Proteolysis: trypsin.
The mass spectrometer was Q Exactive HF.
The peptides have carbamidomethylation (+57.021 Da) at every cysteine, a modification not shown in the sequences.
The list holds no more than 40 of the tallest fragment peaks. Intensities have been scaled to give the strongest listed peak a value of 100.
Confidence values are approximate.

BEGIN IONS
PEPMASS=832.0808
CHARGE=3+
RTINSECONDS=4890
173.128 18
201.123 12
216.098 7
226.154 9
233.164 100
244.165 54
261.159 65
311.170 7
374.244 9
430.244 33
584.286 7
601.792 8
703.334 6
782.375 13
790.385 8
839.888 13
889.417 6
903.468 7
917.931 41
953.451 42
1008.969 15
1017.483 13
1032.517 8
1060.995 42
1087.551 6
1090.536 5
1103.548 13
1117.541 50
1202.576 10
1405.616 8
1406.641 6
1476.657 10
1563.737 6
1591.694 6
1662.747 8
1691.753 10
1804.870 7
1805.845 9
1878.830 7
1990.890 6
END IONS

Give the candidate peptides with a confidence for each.
1) FILSQAGVDFVDDRVESADWPK, 99%

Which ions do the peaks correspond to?
a2+ at 233.164, b2+ at 261.159, y2+ at 244.165, y20++ at 1117.541, y17++ at 953.451, y19++ at 1060.995, y16++ at 917.931, y3+ at 430.244, int(LS-CO) at 173.128, y18-NH3++ at 1008.969, y18++ at 1017.483, y14++ at 839.888, y13++ at 782.375, int(LS) at 201.123, y10+ at 1202.576, b3+ at 374.244, y2-H2O+ at 226.154, y10++ at 601.792, int(SQ) at 216.098, y15++ at 889.417, y6+ at 703.334, y13+ at 1563.737, y9+ at 1087.551
Probable co-eluting peptide: TPGLNRQEDGVLIAEIDLNLCR (3+, m/z 832.77): y6+ at 790.385, y7+ at 903.468, y8+ at 1032.517, y9+ at 1103.548